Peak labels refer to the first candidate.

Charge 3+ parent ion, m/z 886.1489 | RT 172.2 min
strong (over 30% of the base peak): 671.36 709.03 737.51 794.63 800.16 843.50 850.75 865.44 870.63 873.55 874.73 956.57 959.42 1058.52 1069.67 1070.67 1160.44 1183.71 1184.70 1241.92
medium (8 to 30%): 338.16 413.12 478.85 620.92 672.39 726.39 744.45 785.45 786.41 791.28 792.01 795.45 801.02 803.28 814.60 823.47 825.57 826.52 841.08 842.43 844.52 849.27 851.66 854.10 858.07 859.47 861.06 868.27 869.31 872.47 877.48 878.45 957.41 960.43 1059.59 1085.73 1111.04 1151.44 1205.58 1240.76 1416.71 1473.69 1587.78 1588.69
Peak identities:
338.16  y2
671.36  y5
672.39  y5 isotope
709.03  y12²⁺
726.39  b5-H2O or b12²⁺
737.51  y13²⁺
744.45  b5
785.45  y6
794.63  y14²⁺
800.16  b13²⁺
825.57  b6-H2O
843.50  b6
844.52  b6 isotope
850.75  y15²⁺
872.47  y7
956.57  b7
957.41  b7 isotope
959.42  y8
960.43  y8 isotope
1058.52  y9
1059.59  y9 isotope
1069.67  b8
1070.67  b8 isotope
1111.04  b19²⁺
1160.44  b20²⁺
1183.71  b9
1184.70  b9 isotope
1205.58  y10
1240.76  b10
1241.92  b21²⁺
1416.71  y12
1473.69  y13
1587.78  y14
1588.69  y14 isotope
Peptide: (+229.16)-QITATVLINGPNFVSSNPHVYR, confident, 99%
Mods: a TMT 6/10/11-plex tag on the N-terminus
Calculated mass: 2655.4336 Da
Precursor error: -3.3 ppm
Backbone bonds with an ion: 15 of 21
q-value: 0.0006
Protein match: Bile acid-CoA:amino acid N-acyltransferase (Baat, Q63276)

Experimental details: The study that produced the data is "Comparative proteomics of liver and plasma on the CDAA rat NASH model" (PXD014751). The biological source of the sample is Rattus norvegicus. Experimental condition: strain: Han Wistar (RjHan:WI); time: 12 weeks on diet; diet: CDAA and CSAA animals mixed in one TMT plex. Digestion: trypsin. Run on Orbitrap Fusion Lumos, fragmented with CID. Expect fragment mass errors of up to 0.5 m/z.